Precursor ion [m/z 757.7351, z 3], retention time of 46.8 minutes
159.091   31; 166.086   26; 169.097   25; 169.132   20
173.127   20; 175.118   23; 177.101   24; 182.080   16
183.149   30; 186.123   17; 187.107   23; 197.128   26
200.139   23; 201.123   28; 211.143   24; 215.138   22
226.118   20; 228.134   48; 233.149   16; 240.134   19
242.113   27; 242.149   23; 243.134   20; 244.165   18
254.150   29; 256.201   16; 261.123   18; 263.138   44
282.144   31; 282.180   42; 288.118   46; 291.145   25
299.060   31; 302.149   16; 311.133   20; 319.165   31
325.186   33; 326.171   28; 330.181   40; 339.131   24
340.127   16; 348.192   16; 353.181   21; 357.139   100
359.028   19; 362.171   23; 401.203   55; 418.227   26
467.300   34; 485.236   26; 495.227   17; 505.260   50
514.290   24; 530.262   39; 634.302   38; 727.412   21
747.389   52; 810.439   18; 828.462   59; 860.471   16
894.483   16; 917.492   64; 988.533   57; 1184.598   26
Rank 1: [+57.0215]-KPALPYTPGSDVAGIIESVGDK
Conf.: 80%
Next best: K[+57.0215]PALPYTPGSDVAGIIESVGDK, 5%
Too few site-determining ions to place the modification firmly.
Assigned peaks, taking the likeliest candidate: 169.097 b3-NH3(2+), 186.123 b1, 228.134 internal VAG, 242.113 internal PGS, 242.149 internal AGI, 282.180 internal PAL, 319.165 y3, 357.139 internal PGSD, 362.171 internal PYT, 401.203 y4-NH3, 418.227 y4, 467.300 b4, 505.260 y5, 634.302 y6, 727.412 b6, 747.389 y7, 810.439 b7-H2O, 828.462 b7, 860.471 y8, 917.492 y9, 988.533 y10, 1184.598 b11

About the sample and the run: Peptides were produced with trypsin as the protease. The data were collected using HCD fragmentation.